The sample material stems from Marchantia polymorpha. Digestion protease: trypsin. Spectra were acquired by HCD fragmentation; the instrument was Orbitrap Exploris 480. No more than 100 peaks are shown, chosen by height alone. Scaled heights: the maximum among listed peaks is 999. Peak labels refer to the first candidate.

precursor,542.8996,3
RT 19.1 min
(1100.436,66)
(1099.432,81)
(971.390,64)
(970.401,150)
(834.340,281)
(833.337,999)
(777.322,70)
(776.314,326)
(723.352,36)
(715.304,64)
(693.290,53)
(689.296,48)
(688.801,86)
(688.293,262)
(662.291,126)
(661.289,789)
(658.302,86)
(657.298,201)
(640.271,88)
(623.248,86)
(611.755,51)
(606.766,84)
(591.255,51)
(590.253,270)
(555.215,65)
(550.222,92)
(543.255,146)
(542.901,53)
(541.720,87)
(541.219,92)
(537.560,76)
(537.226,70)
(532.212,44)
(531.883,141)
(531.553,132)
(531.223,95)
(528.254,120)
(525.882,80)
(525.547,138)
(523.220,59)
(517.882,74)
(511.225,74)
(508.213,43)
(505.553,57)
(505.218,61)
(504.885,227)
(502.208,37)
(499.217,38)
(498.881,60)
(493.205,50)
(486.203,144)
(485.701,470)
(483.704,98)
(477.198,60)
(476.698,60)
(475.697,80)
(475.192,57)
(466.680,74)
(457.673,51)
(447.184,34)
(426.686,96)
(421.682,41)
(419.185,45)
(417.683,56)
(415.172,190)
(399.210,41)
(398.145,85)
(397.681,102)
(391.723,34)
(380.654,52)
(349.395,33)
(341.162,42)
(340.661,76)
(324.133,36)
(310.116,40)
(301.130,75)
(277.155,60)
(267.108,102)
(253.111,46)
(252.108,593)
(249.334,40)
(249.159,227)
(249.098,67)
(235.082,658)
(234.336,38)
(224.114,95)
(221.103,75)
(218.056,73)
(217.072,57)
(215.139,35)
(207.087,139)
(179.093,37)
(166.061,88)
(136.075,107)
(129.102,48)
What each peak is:
- 136.08: imm Y
- 224.11: a2
- 235.08: b2-NH3
- 249.10: int(EH-H2O)
- 249.16: int(YI-CO)
- 252.11: b2
- 253.11: b2 isotope
- 267.11: int(EH)
- 277.16: int(YI)
- 301.13: int(HY)
- 310.12: int(HGD)
- 397.68: b6^2+
- 398.15: b3-NH3
- 399.21: int(AGNR)
- 415.17: b3
- 417.68: b7-NH3^2+
- 419.19: y3
- 475.19: b8-NH3^2+
- 483.70: b8^2+
- 485.70: y9^2+
- 486.20: y9^2+ isotope
- 504.89: y13^3+
- 505.22: y13^3+ isotope
- 505.55: y13^3+ 2nd isotope
- 511.23: b4-NH3
- 528.25: b4
- 537.23: prec-NH3^3+
- 537.56: prec-NH3^3+ isotope
- 541.22: y10-H2O^2+
- 541.72: y10-H2O^2+ isotope
- 542.90: prec^3+
- 543.26: int(HYIE)
- 550.22: y10^2+
- 590.25: y5
- 591.26: y5 isotope
- 606.77: y11^2+
- 640.27: b5-NH3
- 657.30: b5
- 658.30: b5 isotope
- 661.29: y6
- 662.29: y6 isotope
- 688.29: y12^2+
- 688.80: y12^2+ isotope
- 689.30: y12^2+ 2nd isotope
- 776.31: y7
- 777.32: y7 isotope
- 833.34: y8
- 834.34: y8 isotope
- 970.40: y9
- 1099.43: y10
- 1100.44: y10 isotope
Sequences that fit:
#1 NHYIEHGDAGNRED	very strong, 99%
PTMs: none | Calculated monoisotopic mass: 1625.6819 Da | Explained intensity: 75% | Bond coverage: 10 of 13 | Taxon: Marchantia polymorpha | Neutral mass: 1625.677 Da | Peptide ends: one end was not made by the enzyme | Residues whose order the peaks leave open: G10-N11, R12-D14